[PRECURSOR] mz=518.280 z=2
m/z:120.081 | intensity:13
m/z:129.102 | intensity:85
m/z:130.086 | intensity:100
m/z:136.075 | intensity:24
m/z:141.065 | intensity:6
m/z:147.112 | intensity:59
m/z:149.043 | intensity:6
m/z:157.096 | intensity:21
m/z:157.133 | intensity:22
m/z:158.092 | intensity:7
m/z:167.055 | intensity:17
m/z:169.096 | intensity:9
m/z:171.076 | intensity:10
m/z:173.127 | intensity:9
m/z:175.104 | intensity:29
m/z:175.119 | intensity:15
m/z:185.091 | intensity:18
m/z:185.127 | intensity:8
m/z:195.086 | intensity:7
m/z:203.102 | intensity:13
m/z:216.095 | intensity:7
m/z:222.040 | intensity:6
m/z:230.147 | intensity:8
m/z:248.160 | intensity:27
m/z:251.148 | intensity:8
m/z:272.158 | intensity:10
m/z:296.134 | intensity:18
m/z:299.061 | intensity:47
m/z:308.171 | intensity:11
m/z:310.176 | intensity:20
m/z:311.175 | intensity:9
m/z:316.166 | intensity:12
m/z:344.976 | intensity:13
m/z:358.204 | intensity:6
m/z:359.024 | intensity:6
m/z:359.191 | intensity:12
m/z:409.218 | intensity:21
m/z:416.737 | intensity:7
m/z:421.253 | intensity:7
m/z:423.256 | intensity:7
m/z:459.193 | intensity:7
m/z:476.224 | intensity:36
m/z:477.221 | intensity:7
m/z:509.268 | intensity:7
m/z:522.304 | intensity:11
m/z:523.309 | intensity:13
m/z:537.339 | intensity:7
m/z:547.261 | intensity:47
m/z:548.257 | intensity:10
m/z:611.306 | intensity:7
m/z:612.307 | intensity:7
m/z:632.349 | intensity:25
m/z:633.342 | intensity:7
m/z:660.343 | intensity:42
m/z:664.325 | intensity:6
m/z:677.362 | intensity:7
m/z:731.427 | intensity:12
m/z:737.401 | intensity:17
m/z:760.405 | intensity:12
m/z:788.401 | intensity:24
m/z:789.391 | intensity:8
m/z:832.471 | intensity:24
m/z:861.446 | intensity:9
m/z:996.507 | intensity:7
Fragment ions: 147.112 (y1), 248.160 (y2), 476.224 (b4), 547.261 (b5), 660.343 (b6), 788.401 (b7), 129.102 (y1-H2O), 130.086 (y1-NH3), 230.147 (y2-H2O), 358.204 (y3-H2O), 359.191 (y3-NH3), 272.158 (y5-NH3++), 861.446 (y8-H2O), 459.193 (b4-NH3), 632.349 (a6), 760.405 (a7), 120.081 (imm F)
Hits:
1. RFGDAIQTK | near certain
Calculated monoisotopic mass: 1034.5509 Da
Matched intensity: 48%
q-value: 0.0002
Taxon: Mus musculus
Order taken from the database: R1-D4

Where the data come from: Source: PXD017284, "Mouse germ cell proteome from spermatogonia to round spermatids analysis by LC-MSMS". Sample source (organism): Mus musculus. The sample: material: male germ cells; fraction: fraction 3. The protease here was trypsin. The fragmentation method was HCD, and the measurements were made on Q Exactive HF.